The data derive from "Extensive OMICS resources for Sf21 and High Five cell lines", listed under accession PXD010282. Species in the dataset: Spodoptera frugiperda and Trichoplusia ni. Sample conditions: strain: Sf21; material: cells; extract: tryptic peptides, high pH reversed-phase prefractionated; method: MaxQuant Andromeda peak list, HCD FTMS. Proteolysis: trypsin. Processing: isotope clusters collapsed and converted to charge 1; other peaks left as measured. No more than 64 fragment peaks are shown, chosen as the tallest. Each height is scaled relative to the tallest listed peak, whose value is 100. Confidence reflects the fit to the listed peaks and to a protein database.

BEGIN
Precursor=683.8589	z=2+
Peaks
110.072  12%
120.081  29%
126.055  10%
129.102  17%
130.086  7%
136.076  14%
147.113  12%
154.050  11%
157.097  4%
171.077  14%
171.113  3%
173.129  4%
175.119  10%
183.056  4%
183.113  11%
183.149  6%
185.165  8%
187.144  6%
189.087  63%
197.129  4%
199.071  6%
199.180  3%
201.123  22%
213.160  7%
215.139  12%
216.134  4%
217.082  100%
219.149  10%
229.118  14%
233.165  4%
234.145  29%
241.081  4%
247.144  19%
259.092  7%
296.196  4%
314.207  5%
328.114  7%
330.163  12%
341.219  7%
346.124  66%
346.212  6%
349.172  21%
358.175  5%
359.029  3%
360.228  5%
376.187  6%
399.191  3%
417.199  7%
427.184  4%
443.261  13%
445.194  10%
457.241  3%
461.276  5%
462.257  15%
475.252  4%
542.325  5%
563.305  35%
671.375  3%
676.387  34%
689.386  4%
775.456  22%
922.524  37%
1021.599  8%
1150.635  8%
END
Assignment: SEEVFVITLDSK
Estimated confidence: 99%
Mods: none | Elemental formula: C61H99N13O22 | Monoisotopic mass: 1365.7028 Da | Bond coverage: 10 of 11 | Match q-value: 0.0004
Assignments: 217.082: b_2+, 346.124: b_3+, 189.087: a_2+, 922.524: y_8+, 563.305: y_5+, 676.387: y_6+, 120.081: immonium F, 234.145: y_2+, 201.123: int(EV-CO), 775.456: y_7+, 349.172: y_3+, 247.144: int(VF), 129.102: y_1-H2O+, 462.257: y_4+, 229.118: int(EV), 215.139: int(IT), 330.163: int(TLD), 147.113: y_1+, 219.149: int(VF-CO), 445.194: b_4+, 1021.599: y_9+, 1150.635: y_10+, 185.165: int(VI-CO), 328.114: b_3-H2O+, 417.199: a_4+, 213.160: int(VI), 259.092: int(EE), 130.086: y_1-NH3+, 187.144: int(IT-CO), 376.187: int(EVF), 199.071: b_2-H2O+, 346.212: int(VFV), 314.207: int(VIT), 360.228: int(FVI), 461.276: int(FVIT), 358.175: int(EVF-H2O), 197.129: int(IT-H2O), 475.252: int(EVFV), 216.134: y_2-H2O+, 427.184: b_4-H2O+, 241.081: int(EE-H2O), 296.196: int(VIT-H2O)